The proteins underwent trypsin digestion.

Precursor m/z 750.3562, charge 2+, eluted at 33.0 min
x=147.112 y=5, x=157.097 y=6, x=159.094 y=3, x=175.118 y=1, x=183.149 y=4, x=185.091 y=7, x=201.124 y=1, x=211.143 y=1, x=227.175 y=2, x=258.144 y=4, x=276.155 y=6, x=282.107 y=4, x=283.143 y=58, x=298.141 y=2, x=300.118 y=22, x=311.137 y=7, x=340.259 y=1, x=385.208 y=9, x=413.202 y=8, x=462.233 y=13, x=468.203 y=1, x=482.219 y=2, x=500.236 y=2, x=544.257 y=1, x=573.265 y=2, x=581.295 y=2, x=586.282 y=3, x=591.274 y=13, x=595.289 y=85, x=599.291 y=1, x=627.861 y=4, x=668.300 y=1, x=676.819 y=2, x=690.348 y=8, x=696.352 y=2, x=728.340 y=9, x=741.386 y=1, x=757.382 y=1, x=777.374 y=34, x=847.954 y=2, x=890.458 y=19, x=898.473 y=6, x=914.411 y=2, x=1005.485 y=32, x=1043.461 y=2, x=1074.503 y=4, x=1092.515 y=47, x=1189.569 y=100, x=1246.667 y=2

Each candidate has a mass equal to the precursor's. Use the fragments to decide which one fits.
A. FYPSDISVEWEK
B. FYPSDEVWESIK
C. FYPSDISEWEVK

The peptide is FYPSDISVEWEK (A). How many b and y ions match? 13 for A, 8 for B and 10 for C.

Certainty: 0.99
Ions assigned:
y1: 147.112
internal PS-CO: 157.097
internal PS: 185.091
internal IS: 201.124
y2-H2O: 258.144
y2: 276.155
internal PSD-H2O: 282.107
a2: 283.143
internal PSD: 300.118
b2: 311.137
internal PSDI: 413.202
y3: 462.233
internal PSDIS: 500.236
y4-H2O: 573.265
y10-H2O^2+: 586.282
y4: 591.274
y10^2+: 595.289
y11-NH3^2+: 668.300
y11^2+: 676.819
y5: 690.348
y6: 777.374
y7: 890.458
y8: 1005.485
y9-H2O: 1074.503
y9: 1092.515
y10: 1189.569